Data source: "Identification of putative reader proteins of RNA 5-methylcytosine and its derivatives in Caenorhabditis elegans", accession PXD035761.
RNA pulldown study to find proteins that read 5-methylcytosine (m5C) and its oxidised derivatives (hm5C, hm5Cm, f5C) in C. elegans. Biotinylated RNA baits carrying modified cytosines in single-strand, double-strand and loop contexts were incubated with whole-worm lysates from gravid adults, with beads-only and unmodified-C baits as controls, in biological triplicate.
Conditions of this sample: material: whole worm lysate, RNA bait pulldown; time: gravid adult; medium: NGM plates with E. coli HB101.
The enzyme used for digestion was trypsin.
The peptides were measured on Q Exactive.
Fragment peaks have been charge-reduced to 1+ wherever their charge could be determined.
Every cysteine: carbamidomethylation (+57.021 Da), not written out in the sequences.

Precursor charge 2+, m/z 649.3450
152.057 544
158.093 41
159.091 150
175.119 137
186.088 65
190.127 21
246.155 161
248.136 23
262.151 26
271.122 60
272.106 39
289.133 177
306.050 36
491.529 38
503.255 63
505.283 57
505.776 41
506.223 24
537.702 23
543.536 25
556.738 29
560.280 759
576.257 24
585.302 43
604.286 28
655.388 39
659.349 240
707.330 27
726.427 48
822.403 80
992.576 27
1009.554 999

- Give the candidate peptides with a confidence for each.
  KCPWAGNVPIR (confidence 0.99)

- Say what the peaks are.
  y1-NH3	158.09
imm W	159.09
y1	175.12
b2-H2O	271.12
b2-NH3	272.11
b2	289.13
y9++	505.28
y10++	585.30
y6	655.39
y7	726.43
y9	1009.55